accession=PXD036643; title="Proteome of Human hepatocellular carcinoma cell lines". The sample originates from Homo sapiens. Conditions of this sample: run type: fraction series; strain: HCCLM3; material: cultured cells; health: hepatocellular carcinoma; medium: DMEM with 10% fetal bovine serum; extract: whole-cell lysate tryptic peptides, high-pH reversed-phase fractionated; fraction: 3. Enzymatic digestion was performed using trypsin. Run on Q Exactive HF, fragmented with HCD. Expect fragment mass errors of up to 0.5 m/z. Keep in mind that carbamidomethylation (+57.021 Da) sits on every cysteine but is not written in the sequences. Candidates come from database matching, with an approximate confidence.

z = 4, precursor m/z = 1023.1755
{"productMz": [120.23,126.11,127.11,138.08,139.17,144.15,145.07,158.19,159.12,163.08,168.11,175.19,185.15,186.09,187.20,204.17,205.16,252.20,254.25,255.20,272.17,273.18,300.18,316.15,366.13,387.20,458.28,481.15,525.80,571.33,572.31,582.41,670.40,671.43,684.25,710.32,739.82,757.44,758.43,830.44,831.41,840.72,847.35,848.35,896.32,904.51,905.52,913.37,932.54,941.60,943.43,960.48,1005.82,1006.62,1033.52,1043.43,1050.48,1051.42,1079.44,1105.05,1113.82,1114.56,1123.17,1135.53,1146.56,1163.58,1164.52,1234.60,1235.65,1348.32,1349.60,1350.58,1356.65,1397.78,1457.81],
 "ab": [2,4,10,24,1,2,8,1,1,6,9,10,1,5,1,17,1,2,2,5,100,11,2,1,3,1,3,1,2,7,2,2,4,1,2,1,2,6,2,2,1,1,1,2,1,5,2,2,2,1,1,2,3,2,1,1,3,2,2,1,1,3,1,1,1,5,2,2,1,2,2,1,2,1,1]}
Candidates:
#1 M[+15.9949]SVLGEYERHCDSINSDFGSESGGCGDSSPGPSASQGPR [60%]
#2 something unlisted [40%]
Measured neutral mass: 4088.673 Da
Labelled peaks:
y1	175.19
y2-H2O	254.25
y2-NH3	255.20
y2	272.17
y7-H2O	684.25
b15^2+	904.51
y28^2+	1356.65